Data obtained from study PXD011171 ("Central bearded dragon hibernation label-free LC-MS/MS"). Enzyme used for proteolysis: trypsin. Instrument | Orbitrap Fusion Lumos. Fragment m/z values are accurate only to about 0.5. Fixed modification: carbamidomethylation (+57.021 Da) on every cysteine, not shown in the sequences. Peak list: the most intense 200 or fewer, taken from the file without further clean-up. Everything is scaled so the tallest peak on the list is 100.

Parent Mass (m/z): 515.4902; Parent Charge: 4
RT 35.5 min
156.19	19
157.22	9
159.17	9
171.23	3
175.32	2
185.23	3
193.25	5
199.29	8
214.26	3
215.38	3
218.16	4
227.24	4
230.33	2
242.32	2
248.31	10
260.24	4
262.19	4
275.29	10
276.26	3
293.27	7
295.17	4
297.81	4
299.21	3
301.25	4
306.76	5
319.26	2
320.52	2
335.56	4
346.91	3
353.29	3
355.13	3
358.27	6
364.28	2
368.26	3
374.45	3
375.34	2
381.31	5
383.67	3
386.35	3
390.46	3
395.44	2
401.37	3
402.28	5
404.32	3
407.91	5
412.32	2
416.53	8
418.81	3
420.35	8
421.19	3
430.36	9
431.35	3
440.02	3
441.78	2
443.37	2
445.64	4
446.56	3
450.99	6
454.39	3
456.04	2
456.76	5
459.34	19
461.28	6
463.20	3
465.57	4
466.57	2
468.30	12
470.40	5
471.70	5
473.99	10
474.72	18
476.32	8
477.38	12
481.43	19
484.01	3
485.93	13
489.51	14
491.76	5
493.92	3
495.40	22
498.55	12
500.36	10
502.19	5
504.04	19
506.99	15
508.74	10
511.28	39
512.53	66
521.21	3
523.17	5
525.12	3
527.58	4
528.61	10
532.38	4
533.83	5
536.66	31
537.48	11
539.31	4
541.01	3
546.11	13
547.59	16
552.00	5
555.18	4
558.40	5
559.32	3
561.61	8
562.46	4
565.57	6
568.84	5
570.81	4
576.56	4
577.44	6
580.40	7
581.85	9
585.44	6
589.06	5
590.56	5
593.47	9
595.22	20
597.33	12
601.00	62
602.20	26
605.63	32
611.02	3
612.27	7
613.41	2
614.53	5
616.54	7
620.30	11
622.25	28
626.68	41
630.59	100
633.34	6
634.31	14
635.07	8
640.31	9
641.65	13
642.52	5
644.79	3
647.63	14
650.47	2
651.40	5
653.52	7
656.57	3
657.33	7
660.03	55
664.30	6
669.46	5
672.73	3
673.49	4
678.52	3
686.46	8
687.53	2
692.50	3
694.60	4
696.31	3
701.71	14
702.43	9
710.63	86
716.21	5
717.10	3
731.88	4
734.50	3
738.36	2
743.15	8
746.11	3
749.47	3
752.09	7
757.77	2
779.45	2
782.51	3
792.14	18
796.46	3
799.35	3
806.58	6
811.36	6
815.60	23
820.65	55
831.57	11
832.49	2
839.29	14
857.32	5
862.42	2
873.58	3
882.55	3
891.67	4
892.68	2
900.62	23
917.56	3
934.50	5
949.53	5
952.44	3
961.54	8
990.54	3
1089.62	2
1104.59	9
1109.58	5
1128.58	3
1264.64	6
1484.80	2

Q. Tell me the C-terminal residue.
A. It is histidine (H).

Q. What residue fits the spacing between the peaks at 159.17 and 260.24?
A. gap=101.07; residue=threonine (T); residue mass=101.05

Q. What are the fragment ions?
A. y1 (156.19) | y3 (430.36) | y5 (686.46) | y7 (961.54) | y7++ (481.43) | y8 (1089.62) | y10++ (630.59) | y11++ (710.63) | y11+++ (473.99) | y12++ (792.14) | y12+++ (528.61) | y13++ (820.65) | y13+++ (547.59) | y14++ (900.62) | y14+++ (601.00) | b2 (159.17) | b3 (260.24) | b6 (640.31) | b8 (857.32) | b9++ (485.93) | b14++ (815.60) | b6-H2O (622.25) | b8-H2O (839.29) | prec-H2O++++ (511.28) | y3 M+1 (431.35)

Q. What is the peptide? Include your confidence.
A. {"TGTCGYCGLQFKQKHHH": "99%"}